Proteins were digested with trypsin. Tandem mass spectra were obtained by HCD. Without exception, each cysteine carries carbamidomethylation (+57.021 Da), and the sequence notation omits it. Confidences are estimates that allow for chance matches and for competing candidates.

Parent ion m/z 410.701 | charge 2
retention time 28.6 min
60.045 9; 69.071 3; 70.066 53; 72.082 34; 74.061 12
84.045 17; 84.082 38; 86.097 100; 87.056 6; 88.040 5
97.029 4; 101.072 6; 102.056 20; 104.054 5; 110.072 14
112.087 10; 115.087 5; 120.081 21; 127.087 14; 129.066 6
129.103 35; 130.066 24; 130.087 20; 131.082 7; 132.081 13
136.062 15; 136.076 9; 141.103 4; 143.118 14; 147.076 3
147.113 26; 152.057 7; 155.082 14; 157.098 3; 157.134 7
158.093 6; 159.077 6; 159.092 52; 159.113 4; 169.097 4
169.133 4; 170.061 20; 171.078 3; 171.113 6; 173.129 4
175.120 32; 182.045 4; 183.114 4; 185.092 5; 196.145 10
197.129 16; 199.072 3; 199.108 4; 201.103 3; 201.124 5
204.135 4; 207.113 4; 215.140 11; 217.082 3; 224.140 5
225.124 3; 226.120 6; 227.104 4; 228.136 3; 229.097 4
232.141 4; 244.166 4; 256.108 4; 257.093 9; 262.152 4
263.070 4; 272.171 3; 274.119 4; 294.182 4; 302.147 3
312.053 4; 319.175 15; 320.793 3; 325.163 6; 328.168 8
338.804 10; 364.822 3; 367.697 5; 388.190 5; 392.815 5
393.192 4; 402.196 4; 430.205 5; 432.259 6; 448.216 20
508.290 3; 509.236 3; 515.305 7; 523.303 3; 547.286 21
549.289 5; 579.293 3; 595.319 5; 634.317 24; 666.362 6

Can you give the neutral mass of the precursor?
819.387 Da, obtained as 2 × (m/z − 1.00728).

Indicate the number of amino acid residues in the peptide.
7 amino acid residues.

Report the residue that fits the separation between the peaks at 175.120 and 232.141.
The spacing of 57.021 matches glycine (G), whose residue mass is 57.021.

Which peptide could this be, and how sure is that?
WSVESGR
Confidence in the match: secure, 99%
Other possibilities: none close

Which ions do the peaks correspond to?
y1 at 175.120, y2 at 232.141, y3 at 319.175, y4 at 448.216, y5 at 547.286, y6 at 634.317, b2 at 274.119, y1-17 at 158.093, y3-17 at 302.147, y4-18 at 430.205, b2-18 at 256.108, immonium S at 60.045, immonium V at 72.082, immonium E-18 at 84.045, immonium E at 102.056, immonium R-17 at 112.087, immonium W at 159.092
Apparently also in the isolation window: GPAYGLSR (2+), giving b2 at 155.082, b3 at 226.120, y2 at 262.152, y4 at 432.259, y5 at 595.319, y6 at 666.362